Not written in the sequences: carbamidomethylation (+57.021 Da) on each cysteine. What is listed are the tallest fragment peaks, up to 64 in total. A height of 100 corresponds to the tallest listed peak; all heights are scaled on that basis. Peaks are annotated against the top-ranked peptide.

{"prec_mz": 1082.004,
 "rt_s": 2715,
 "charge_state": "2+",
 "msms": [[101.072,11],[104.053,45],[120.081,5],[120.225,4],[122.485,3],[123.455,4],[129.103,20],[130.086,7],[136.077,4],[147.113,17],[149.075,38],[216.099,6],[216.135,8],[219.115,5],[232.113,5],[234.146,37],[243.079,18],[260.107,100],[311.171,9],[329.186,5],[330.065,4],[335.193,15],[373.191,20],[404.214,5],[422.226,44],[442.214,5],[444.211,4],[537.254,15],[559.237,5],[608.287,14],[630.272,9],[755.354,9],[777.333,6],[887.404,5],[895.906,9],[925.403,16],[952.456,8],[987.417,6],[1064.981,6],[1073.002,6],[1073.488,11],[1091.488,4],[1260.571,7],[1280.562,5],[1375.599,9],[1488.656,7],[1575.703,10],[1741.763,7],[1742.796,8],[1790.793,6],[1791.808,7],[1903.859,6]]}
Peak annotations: Q immonium = 101.072; M immonium = 104.053; F immonium = 120.081; y1-H2O = 129.103; y1-NH3 = 130.086; y1 = 147.113; int. SQ = 216.099; y2-H2O = 216.135; int. FA = 219.115; a2 = 232.113; y2 = 234.146; b2-NH3 = 243.079; b2 = 260.107; y3 = 335.193; b3 = 373.191; y4-H2O = 404.214; y4 = 422.226; b4-H2O = 442.214; int. QSLD = 444.211; y5 = 559.237; y6 = 630.272; y7 = 777.333; y8-H2O = 887.404; y16^2+ = 895.906; y17^2+ = 952.456; precursor-H2O^2+ = 1073.002; precursor-NH3^2+ = 1073.488; y11 = 1260.571; y12 = 1375.599; y14 = 1575.703; b15 = 1741.763; y16 = 1790.793; y16 13C = 1791.808
Call: MQLSQSLDNLQQFADSTSK plus a sodium ion in place of a proton (+21.982 Da), site not determined
Posterior probability: 0.90
Competing matches: nothing close

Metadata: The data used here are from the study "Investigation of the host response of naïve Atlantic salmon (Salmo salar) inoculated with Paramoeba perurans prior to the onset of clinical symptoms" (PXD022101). The material is from Salmo salar. The proteins underwent trypsin digestion. Note that the data were acquired on Q Exactive with HCD fragmentation.